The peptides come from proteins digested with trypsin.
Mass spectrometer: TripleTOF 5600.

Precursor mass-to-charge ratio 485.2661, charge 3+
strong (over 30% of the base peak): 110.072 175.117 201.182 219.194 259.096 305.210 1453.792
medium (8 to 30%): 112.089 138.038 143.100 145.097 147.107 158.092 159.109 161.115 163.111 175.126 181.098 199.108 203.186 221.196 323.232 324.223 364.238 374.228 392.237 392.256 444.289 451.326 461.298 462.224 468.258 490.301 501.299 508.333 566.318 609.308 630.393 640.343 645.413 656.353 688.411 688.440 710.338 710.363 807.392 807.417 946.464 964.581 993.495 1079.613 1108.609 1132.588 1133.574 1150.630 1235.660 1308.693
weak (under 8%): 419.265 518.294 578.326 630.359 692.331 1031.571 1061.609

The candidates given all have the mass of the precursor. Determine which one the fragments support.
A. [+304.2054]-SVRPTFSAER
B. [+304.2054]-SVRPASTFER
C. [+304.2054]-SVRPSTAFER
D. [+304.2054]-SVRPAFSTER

Pick A, [+304.2054]-SVRPTFSAER.

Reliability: confident
Assigned peaks: {"parent": 1453.792, "y1": 175.117, "cleaved tag": 305.210, "y7": 807.392, "b1": 392.237, "y1-NH3": 158.092, "b7": 1079.613, "b8": 1150.630, "y8-NH3": 946.464, "y4": 462.224, "y6": 710.338, "b9++": 640.343, "b7-H2O": 1061.609, "y6-H2O": 692.331}